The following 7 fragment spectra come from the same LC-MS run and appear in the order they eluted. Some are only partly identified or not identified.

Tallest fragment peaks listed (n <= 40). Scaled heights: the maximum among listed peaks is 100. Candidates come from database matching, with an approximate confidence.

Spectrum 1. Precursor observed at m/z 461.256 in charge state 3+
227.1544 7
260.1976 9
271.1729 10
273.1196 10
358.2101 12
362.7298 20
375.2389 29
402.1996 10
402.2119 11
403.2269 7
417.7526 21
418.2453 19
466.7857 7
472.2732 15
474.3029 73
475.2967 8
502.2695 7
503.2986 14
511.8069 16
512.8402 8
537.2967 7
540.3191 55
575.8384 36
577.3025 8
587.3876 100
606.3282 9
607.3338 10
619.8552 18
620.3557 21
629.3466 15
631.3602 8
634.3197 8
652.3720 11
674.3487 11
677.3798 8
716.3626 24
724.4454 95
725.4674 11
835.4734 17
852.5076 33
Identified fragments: 375.2389 y3 +SIR; 474.3029 y4 +V; 587.3876 y5 +L; 724.4454 y6 +H; 362.7298 y6^2; 852.5076 y7 +Q; 511.8069 y9^2 +GL; 540.3191 y10^2 +G; 575.8384 y11^2 +A; 271.1729 y2-NH3; 358.2101 y3-NH3; 835.4734 y7-NH3; 417.7526 y7-H2O^2; 418.2453 y7-NH3^2; 503.2986 y9-NH3^2; 273.1196 int SAGG
Best candidate: GSSAGGLQHLVSIR - confident
Bonds covered: 8 of 13

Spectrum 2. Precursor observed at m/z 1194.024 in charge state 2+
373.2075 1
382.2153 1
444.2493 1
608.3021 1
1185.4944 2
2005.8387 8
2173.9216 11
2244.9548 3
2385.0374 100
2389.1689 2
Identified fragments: 373.2075 y3 +EPK; 444.2493 y4 +A; 2005.8387 y17; 2173.9216 y19 +PA; 2244.9548 y20 +A; 608.3021 b7; 1185.4944 prec-NH3^2
Best candidate: AAAPAPEEEM[+15.9949]DEC[+71.0371]EQALAAEPK - fairly confident
Bonds covered: 6 of 21

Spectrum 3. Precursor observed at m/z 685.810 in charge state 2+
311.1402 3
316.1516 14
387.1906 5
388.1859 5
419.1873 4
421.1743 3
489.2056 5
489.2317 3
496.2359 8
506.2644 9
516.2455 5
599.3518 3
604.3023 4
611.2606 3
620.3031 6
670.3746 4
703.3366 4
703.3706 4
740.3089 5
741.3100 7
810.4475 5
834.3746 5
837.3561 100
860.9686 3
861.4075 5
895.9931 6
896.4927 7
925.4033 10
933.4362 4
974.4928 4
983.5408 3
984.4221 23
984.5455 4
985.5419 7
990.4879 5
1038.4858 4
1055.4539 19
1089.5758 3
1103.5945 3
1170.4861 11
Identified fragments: 496.2359 y3 +FC[+71.0371]R; 611.2606 y4 +D; 740.3089 y5 +E; 837.3561 y6 +P; 419.1873 y6^2; 984.4221 y7 +F; 1055.4539 y8 +A; 1170.4861 y9 +D; 316.1516 b3 +SLD; 387.1906 b4 +A; 516.2455 b5-H2O
Best candidate: SLDAFPEDFC[+71.0371]R - confident
Bonds covered: 7 of 10

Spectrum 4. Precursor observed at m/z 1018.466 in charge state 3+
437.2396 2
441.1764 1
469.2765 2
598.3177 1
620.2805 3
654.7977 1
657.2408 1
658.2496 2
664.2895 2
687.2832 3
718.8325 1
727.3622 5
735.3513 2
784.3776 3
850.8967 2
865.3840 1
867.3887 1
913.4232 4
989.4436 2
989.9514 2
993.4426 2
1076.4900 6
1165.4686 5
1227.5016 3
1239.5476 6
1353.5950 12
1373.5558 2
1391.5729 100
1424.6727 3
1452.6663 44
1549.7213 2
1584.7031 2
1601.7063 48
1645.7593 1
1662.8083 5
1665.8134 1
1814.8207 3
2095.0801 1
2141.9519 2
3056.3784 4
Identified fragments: 735.3513 y6; 993.4426 y8 +EE; 1165.4686 y10 +GD; 1391.5729 y12 +PE; 1601.7063 y14 +PI; 850.8967 y15^2 +V; 1814.8207 y16 +N; 989.4436 y17^2 +Y; 469.2765 b4; 598.3177 b5 +E; 727.3622 b6 +E; 784.3776 b7 +G; 913.4232 b8 +E; 1076.4900 b9 +Y; 1239.5476 b10 +Y; 1353.5950 b11 +N; 1452.6663 b12 +V; 1549.7213 b13 +P; 1662.8083 b14 +I; 1373.5558 y12-H2O; 687.2832 y12-H2O^2; 1584.7031 y14-NH3; 1645.7593 b14-NH3; 1424.6727 a12; 437.2396 int PIPE; 441.1764 int YYN; 989.9514 y17^2 iso1
Best candidate: LLNQEEGEYYNVPIPEGDEEGNM[+15.9949]ELR - confident
Bonds covered: 14 of 25

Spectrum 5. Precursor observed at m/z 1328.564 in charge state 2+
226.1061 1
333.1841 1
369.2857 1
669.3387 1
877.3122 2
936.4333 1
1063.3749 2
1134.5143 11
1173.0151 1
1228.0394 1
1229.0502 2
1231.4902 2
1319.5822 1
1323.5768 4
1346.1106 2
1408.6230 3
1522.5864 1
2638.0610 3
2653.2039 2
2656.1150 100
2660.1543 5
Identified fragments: 333.1841 y3 +GTR; 936.4333 y9; 1134.5143 y11 +PT; 877.3122 b7; 1063.3749 b8 +W; 1522.5864 b12; 1231.4902 b10-H2O; 1319.5822 prec-H2O^2; 2656.1150 prec
Best candidate: SDC[+71.0371]GEWQWSVC[+71.0371]VPTSGDC[+71.0371]GLGTR - tentative

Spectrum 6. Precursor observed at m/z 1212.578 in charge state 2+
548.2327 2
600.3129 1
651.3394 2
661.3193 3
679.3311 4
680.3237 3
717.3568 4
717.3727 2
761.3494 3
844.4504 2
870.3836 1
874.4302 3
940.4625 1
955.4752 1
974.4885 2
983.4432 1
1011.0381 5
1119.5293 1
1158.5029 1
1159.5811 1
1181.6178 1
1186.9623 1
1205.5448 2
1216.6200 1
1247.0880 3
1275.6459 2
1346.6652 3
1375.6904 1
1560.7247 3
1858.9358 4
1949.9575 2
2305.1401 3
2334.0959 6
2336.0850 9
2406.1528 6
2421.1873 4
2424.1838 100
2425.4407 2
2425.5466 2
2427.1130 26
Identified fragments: 761.3494 y7; 874.4302 y8 +L; 1375.6904 y13; 1858.9358 y18; 1119.5293 y21^2 +EYS; 679.3311 b6; 600.3129 y11-H2O^2; 548.2327 b5-H2O; 661.3193 b6-H2O; 651.3394 a6
Best candidate: VSEYSLPSDATGPFVLSGYSGYK - fairly confident
Bonds covered: 6 of 22

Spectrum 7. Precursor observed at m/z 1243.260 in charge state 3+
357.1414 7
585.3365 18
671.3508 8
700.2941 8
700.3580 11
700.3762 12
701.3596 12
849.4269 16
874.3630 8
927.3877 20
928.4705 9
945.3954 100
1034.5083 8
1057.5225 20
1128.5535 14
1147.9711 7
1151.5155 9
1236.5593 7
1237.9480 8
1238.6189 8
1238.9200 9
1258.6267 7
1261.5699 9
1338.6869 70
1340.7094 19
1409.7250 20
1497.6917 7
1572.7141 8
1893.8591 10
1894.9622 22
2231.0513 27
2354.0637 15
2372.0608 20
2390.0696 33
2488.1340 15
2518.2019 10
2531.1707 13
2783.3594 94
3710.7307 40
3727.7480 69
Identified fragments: 585.3365 y5; 700.3580 y6 +D; 928.4705 y8 +DI; 1057.5225 y9 +E; 1128.5535 y10 +A; 1338.6869 y12 +PL; 1409.7250 y13 +A; 849.4269 y16^2 +NSS; 1034.5083 y20^2; 2231.0513 y21 +Y; 2518.2019 y24 +SSL; 2783.3594 y27 +PPA; 700.2941 b7; 874.3630 b9 +SS; 945.3954 b10 +A; 1497.6917 b16; 2390.0696 b25; 927.3877 b10-H2O; 2372.0608 b25-H2O; 3727.7480 prec
Best candidate: AEPM[+15.9949]PSASSAPPASSLYSSPVNSSAPLAEDIDPELAR - fairly confident
Bonds covered: 14 of 36

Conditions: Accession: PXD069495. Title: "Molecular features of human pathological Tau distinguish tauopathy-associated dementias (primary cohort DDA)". The sample analysed here came from Homo sapiens. Conditions of this sample: material: cerebral cortex; clinical group: chronic traumatic encephalopathy; extract: sarkosyl-insoluble fraction. The peptides result from digestion with trypsin. Mass spectrometer used: timsTOF Pro.